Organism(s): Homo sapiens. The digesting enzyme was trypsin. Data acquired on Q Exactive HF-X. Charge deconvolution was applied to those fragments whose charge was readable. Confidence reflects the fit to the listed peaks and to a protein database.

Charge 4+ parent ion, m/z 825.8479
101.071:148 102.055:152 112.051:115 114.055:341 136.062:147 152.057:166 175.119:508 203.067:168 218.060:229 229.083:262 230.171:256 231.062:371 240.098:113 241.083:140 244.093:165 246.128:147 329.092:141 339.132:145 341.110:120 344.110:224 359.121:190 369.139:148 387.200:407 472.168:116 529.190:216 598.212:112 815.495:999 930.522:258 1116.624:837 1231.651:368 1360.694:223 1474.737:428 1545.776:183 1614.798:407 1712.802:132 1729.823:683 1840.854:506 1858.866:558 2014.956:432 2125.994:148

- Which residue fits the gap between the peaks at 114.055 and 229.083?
  The gap amounts to 115.028; the matching residue is aspartate (D) at residue mass 115.027.

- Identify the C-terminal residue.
  R (arginine).

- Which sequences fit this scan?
  - [+42.0106]-ADDQGC[+57.0215]IEEQGVEDS[+79.9663]ANEDSVDAK[+229.1629]PDR	very strong, 99%

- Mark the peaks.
  Q immonium: 101.071
E immonium: 102.055
b1: 114.055
y1: 175.119
internal-DS: 203.067
internal-GC[+57.0215]: 218.060
b2: 229.083
cleaved tag: 230.171
internal-DD: 231.062
internal-DQ: 244.093
b3: 344.110
internal-DDQ: 359.121
y3: 387.200
b4: 472.168
b5: 529.190
y5: 815.495
y6: 930.522
y8: 1116.624
y9: 1231.651
y10: 1360.694
y11: 1474.737
y12: 1545.776
y13-H3PO4: 1614.798
y14-H3PO4: 1729.823
y15-H3PO4: 1858.866
y17-H3PO4: 2014.956

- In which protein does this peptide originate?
  Caspase-7 (CASP7, P55210), residues 2 to 28.

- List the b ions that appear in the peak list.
  b1, b2, b3, b4 and b5.

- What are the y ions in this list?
  y1, y3, y5, y6, y8, y9, y10, y11 and y12.